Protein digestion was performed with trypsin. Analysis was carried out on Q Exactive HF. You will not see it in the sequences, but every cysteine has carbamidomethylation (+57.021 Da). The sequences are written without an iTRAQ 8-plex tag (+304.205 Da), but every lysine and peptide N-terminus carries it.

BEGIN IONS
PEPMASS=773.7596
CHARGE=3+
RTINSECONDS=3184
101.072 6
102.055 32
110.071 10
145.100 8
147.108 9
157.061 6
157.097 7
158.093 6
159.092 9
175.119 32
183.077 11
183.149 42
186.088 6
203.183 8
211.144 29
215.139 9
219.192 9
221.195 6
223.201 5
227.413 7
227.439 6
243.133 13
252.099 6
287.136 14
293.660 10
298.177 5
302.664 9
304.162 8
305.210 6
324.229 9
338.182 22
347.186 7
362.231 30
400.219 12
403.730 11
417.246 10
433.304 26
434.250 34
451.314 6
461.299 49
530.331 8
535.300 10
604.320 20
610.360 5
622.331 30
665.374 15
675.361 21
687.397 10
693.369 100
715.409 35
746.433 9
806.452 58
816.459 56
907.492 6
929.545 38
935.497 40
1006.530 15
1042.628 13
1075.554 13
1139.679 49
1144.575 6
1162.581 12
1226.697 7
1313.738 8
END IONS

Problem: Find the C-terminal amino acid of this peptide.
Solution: Residue: arginine (R).

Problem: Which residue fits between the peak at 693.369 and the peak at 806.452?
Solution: The observed gap, 113.083, agrees with the residue mass of leucine or isoleucine (L/I), 113.084.

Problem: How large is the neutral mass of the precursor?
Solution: 2318.257 Da = 3 × (m/z − 1.00728).

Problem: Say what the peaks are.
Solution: y1 +R (175.119), y2 +E (304.162), y3 +L (417.246), y4 +I (530.331), y6 +GQ (715.409), y7 +T (816.459), y8 +L (929.545), y9 +L (1042.628), y10 +P (1139.679), y11 +S (1226.697), y12 +S (1313.738), b1 +E (434.250), b2 +T (535.300), b3 +S (622.331), b4 +A (693.369), b5 +L (806.452), b6 +E (935.497), b7 +A (1006.530), y1-NH3 (158.093), y2-NH3 (287.136), y3-NH3 (400.219), b3-H2O (604.320), b4-H2O (675.361), b8-H2O (1075.554), b9-H2O (1162.581), a4 (665.374), internal-PL-CO (183.149), internal-GQ (186.088), internal-PL (211.144), internal-LT (215.139), internal-LE (243.133), internal-SPL (298.177), internal-PLL (324.229), imm Q (101.072), imm E (102.055), intact tag (305.210)

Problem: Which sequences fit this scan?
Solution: ETSALEASSPLLTGQILER
Probability correct: 99%
Close rivals: -

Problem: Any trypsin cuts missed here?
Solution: No missed sites.